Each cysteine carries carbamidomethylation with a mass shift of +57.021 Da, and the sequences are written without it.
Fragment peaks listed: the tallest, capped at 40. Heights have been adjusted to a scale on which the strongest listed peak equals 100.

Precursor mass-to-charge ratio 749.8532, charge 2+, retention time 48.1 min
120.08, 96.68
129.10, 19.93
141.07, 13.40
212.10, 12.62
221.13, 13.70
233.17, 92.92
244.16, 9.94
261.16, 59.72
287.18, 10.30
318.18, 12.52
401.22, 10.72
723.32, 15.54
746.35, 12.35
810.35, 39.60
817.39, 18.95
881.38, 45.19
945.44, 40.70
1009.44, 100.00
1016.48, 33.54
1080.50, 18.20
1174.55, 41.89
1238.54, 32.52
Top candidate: FLGTAGAASSMM(ox)NPK
Match confidence: 55%
Close rivals: FLGTAGAASSM(ox)MNPK (confidence 45%)
Interpreted peaks, taking the likeliest candidate:
120.08 immonium F
129.10 y1-H2O
212.10 NP internal
233.17 a2
244.16 y2
261.16 b2
318.18 b3
401.22 b4-H2O
723.32 y6
746.35 y7-CH4SO
810.35 y7
817.39 y8-CH4SO
881.38 y8
945.44 y10-CH4SO
1009.44 y10
1016.48 y11-CH4SO
1080.50 y11
1174.55 y13-CH4SO
1238.54 y13

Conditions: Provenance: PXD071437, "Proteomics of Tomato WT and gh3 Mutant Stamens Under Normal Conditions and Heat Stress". Species sampled: Solanum lycopersicum. The proteins underwent trypsin digestion. MS used: Q Exactive.